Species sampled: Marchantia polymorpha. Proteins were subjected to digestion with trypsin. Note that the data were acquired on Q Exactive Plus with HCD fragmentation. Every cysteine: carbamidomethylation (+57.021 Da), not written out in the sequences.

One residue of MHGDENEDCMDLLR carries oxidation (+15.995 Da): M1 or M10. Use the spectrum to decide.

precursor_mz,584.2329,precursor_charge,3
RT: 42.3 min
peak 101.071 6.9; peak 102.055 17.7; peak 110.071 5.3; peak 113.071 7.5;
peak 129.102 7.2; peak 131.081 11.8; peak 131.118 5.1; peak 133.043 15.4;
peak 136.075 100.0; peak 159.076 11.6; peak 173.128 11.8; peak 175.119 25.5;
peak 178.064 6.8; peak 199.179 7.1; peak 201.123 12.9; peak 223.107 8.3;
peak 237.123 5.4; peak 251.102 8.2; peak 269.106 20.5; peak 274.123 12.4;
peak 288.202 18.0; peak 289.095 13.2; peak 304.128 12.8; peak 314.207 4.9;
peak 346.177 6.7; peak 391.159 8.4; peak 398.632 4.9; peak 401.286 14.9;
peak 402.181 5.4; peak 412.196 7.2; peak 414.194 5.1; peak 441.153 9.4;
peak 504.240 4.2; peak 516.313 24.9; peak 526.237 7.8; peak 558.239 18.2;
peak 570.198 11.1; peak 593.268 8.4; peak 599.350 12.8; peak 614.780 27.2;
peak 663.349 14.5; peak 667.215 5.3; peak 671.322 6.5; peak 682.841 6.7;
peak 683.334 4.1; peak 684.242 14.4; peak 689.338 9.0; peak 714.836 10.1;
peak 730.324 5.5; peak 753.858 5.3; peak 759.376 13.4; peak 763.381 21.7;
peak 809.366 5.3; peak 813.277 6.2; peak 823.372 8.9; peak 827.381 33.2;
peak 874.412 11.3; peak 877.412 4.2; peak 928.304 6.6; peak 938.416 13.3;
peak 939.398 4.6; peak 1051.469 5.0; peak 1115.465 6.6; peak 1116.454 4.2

A modification at M10 accounts for b2 at 269.106, y5 at 663.349 and b6 at 684.242, whereas one at M1 does not. The modification is placed on M10, which gives MHGDENEDCM[Oxidation]DLLR.

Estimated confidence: firm
Fragment matches: 102.055: immonium E | 110.071: immonium H | 133.043: immonium C(cam) | 175.119: y1 | 269.106: b2 | 288.202: y2 | 398.632: b7-NH3 2+ | 401.286: y3 | 412.196: y6 2+ | 441.153: b4 | 516.313: y4 | 570.198: b5 | 599.350: y5-CH4SO | 663.349: y5 | 667.215: b6-NH3 | 684.242: b6 | 759.376: y6-CH4SO | 813.277: b7 | 823.372: y6 | 874.412: y7-CH4SO | 928.304: b8 | 938.416: y7
Likely interfering peptide: GTYSIICQPHANGGM[Oxidation]K, 3+, precursor 583.94. Ions: 159.076: b2 | 593.268: y6 | 730.324: y7 | 827.381: y8 | 1115.465: y10